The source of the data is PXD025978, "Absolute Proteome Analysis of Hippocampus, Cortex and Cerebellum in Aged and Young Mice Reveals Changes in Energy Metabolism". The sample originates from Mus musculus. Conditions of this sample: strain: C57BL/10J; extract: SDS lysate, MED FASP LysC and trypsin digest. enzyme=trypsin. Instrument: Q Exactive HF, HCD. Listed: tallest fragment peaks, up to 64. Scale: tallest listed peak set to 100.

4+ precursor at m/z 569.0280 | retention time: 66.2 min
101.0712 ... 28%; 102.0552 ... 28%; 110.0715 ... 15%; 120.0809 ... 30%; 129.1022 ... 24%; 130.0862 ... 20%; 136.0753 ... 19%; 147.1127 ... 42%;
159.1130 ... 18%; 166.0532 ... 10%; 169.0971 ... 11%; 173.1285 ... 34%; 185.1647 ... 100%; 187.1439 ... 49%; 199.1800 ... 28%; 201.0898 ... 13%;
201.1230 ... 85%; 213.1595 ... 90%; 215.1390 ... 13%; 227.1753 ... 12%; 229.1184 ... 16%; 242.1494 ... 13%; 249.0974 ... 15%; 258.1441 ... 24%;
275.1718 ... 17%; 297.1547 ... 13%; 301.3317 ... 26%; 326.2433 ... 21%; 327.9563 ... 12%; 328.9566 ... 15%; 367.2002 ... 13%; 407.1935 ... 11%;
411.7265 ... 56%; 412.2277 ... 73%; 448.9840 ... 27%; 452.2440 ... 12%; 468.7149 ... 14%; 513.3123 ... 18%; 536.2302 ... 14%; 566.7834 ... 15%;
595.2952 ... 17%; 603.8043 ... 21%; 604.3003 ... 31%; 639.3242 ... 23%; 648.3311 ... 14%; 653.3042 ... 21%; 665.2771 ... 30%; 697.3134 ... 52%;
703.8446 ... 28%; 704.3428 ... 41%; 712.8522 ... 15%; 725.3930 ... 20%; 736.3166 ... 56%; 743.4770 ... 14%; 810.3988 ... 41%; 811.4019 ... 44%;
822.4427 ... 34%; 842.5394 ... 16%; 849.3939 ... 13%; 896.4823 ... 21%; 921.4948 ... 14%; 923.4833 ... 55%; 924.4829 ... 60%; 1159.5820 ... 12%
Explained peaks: y1 = 147.1127; y3 = 407.1935; y4 = 536.2302; y5 = 665.2771; y6 = 736.3166; y7 = 849.3939; b12++ = 648.3311; b13++ = 712.8522; y1-H2O = 129.1022; y1-NH3 = 130.0862; y2-H2O = 258.1441; b2-NH3 = 249.0974; b8-NH3++ = 468.7149; b11-H2O++ = 603.8043; b11-NH3++ = 604.3003; b12-H2O++ = 639.3242; b13-H2O++ = 703.8446; b13-NH3++ = 704.3428; a1 = 101.0712; imm. E = 102.0552; imm. H = 110.0715
Candidate: QHGMIRTEITGAEIAEEMEK
Estimated probability: 90%
Modified residues: none | Calculated mass: 2272.0828 Da | Bonds covered: 7 of 19 | Taxon: Mus musculus | Measured neutral mass: 2272.083 Da
Probably mixed in: VLLLSQDYGK, 2+, precursor 568.32. Ions: b2 = 213.1595; b3 = 326.2433; y6 = 697.3134; y7 = 810.3988; y8 = 923.4833